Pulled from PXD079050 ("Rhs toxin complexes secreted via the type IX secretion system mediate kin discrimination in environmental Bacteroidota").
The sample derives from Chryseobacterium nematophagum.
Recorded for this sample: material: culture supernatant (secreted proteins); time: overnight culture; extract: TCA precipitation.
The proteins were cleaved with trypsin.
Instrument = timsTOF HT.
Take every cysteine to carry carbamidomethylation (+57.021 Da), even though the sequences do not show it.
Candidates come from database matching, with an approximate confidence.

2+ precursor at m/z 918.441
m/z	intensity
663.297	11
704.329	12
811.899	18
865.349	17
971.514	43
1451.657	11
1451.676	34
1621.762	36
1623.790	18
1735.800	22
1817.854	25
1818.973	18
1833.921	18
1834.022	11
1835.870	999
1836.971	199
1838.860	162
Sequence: VDGIYDSDPEKNADAVK (confidence 90%)
Modifications: none
Calculated mass: 1834.8585 Da
Share of listed intensity explained: 7%
Protein's organism: Chryseobacterium nematophagum
Residues whose order the peaks leave open: V1-D2, G3-I4, Y5-D6, S7-D8, P9-K17
Interpreted peaks:
b(6): 663.297
b(8): 865.349
y(9): 971.514
y(13): 1451.657
y(15): 1621.762